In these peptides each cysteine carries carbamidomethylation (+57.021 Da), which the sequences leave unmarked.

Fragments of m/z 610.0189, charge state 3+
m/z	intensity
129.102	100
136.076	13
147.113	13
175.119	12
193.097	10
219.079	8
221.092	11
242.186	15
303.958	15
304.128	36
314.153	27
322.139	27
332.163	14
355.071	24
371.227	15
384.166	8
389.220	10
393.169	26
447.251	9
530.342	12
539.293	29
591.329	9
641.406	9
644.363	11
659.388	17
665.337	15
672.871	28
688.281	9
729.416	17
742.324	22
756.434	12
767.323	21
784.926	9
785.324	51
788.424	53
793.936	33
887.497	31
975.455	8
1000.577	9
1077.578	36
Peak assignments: 147.11 y1, 641.41 y6, 756.43 y7, 447.25 y8++, 1077.58 y10, 539.29 y10++, 644.36 y12++, 672.87 y13++, 729.42 y14++, 793.94 y15++, 242.19 b2, 371.23 b3, 129.10 y1-H2O, 784.93 y15-H2O++
Ranking:
- LKELGPLPSHDAGRLPK (99%)
Mods: none; Calculated mass: 1827.0367 Da; Precursor mass error: -1.0 ppm; Taxon: Mus musculus; Neutral mass: 1827.035 Da; Stretches of unproven order: L1-K2, P6-L7, P8-S9, A12-P16

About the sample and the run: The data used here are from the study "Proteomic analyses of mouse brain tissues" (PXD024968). Source species: Mus musculus. Enzyme used for proteolysis: trypsin. Data were collected with HCD fragmentation on Q Exactive HF.